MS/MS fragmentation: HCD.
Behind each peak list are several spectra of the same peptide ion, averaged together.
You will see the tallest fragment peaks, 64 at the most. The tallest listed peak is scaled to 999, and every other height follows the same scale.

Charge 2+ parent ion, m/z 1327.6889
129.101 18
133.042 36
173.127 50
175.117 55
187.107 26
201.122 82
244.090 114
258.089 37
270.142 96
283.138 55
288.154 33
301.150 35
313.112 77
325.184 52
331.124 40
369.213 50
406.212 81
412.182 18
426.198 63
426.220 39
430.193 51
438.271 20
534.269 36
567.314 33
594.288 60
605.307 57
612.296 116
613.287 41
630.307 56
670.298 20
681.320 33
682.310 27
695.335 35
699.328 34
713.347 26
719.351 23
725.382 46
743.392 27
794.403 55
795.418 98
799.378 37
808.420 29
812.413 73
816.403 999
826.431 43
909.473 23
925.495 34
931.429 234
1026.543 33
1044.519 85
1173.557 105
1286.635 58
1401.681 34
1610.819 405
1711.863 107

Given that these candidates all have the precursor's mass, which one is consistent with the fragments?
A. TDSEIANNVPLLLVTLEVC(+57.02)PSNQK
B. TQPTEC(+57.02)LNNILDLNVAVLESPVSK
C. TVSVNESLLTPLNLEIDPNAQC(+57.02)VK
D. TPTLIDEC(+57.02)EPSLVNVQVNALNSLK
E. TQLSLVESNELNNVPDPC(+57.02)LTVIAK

The answer is C.

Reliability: 99%
Fragment assignments:
* 816.403 = y7
* 931.429 = y8
* 612.296 = b6-H2O
* 244.090 = int. NE
* 1711.863 = y15
* 1173.557 = y10
* 270.142 = b3-H2O
* 201.122 = b2
* 406.212 = y3
* 313.112 = int. NES-H2O
* 812.413 = b8-H2O
* 1286.635 = y11
* 605.307 = y5
* 630.307 = b6
* 283.138 = int. PNA
* 325.184 = int. PLN
* 430.193 = int. SVNE
* 369.213 = b4-H2O
* 173.127 = a2
* 613.287 = b6-NH3
* 331.124 = int. NES
* 799.378 = y7-NH3
* 133.042 = immonium C(cam)
* 534.269 = y4
* 301.150 = int. SVN
* 925.495 = b9-H2O
* 699.328 = b7-H2O
* 1026.543 = b10-H2O
* 288.154 = b3
* 567.314 = int. PLNLE
* 187.107 = int. VS
* 719.351 = y6
* 438.271 = int. PLNL
* 670.298 = int. PNAQC(+57.02)V
* 129.101 = y1-H2O